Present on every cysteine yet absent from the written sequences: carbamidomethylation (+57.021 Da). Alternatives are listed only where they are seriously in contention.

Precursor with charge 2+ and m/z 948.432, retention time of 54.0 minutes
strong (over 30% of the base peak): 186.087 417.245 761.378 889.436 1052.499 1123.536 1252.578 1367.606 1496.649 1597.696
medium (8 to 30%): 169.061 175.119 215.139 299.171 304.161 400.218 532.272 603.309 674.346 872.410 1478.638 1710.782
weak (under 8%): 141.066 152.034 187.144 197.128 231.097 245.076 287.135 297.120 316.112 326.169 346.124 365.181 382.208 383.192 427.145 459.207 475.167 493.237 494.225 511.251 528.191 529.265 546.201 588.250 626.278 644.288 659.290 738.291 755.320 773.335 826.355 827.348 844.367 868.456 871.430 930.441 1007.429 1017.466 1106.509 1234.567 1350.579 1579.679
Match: GQLTEDEAYQSAADIER
P(correct): 0.99
PTMs: none | Elemental formula: C78H122N22O33 | Theoretical neutral mass: 1894.8545 Da | Bonds covered: 15 of 16 | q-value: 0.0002 | Organism: Segatella baroniae
Peak assignments:
169.061: b2-NH3
175.119: y1
186.087: b2
187.144: int LT-CO
197.128: int LT-H2O
215.139: int LT
231.097: int TE
245.076: int ED
287.135: y2-NH3
299.171: b3
304.161: y2
316.112: int DEA
346.124: int TED
382.208: b4-H2O
383.192: b4-NH3
400.218: b4
417.245: y3
459.207: int LTED
475.167: int TEDE
511.251: b5-H2O
529.265: b5
532.272: y4
603.309: y5
626.278: b6-H2O
644.288: b6
674.346: y6
755.320: b7-H2O
761.378: y7
773.335: b7
826.355: b8-H2O
827.348: b8-NH3
844.367: b8
871.430: y8-H2O
872.410: y8-NH3
889.436: y8
1007.429: b9
1052.499: y9
1106.509: y10-NH3
1123.536: y10
1234.567: y11-H2O
1252.578: y11
1350.579: y12-NH3
1367.606: y12
1478.638: y13-H2O
1496.649: y13
1579.679: y14-H2O
1597.696: y14
1710.782: y15

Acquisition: The sample was taken from Segatella baroniae B14. The digest was prepared with trypsin. Which instrument and fragmentation? Q Exactive HF and HCD.